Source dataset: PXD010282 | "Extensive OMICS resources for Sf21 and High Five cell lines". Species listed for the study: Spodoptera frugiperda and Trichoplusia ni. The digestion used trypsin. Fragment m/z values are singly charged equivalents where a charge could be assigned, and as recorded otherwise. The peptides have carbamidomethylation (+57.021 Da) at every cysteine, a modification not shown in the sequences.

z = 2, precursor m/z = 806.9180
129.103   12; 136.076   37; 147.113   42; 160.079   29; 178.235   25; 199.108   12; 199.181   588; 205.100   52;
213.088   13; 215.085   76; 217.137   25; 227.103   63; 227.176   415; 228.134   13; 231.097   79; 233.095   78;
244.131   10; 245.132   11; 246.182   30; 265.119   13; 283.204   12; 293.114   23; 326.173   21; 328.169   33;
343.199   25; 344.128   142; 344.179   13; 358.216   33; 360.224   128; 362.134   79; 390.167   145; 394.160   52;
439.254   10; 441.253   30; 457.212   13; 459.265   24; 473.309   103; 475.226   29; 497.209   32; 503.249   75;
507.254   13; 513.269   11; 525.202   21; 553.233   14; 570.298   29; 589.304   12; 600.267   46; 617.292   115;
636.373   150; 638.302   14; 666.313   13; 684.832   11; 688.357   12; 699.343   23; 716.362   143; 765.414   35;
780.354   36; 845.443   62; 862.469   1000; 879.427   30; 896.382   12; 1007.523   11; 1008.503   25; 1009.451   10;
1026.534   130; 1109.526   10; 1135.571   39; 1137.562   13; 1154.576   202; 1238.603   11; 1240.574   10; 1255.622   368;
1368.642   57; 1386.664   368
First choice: LIMTEYPEYLNVK (confidence 0.99)
PTMs: none | Molecular formula: C75H117N15O22S | Mass error: -0.2 ppm | Share of listed intensity explained: 85% | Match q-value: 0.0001 | Source protein: MMS19 nucleotide excision repair protein (LOC113505769, A0A7E5WW46) | Species: Trichoplusia ni | Observed mass: 1611.821 Da | Residues the ladder does not order: none
Marked peaks: y7 = 862.47, a2 = 199.18, b2 = 227.18, y11 = 1386.66, y10 = 1255.62, y9 = 1154.58, y5 = 636.37, int(EYP) = 390.17, int(PEYLNV) = 716.36, y3 = 360.22, int(PEYLN) = 617.29, y4 = 473.31, int(TE) = 231.10, int(MT) = 233.10, int(MT-H2O) = 215.09, int(PEYL) = 503.25, int(PE) = 227.10, y7-NH3 = 845.44, y11-H2O = 1368.64, int(MT-CO) = 205.10, int(TEY) = 394.16, y1 = 147.11, immonium Y = 136.08, y6 = 765.41, b3 = 358.22, b4-H2O = 441.25, y2 = 246.18, int(IMTE) = 475.23, b5-H2O = 570.30, y3-NH3 = 343.20, y8-NH3 = 1008.50, int(IM-CO) = 217.14, b4 = 459.27, int(EY) = 293.11, int(MTEY) = 525.20, int(YPEY) = 553.23, int(TE-H2O) = 213.09, int(EY-CO) = 265.12, int(LN) = 228.13, y1-H2O = 129.10, int(PE-CO) = 199.11, y8^2 = 513.27, int(IM) = 245.13, y10-NH3 = 1238.60, y11-H2O^2 = 684.83, y8-H2O = 1007.52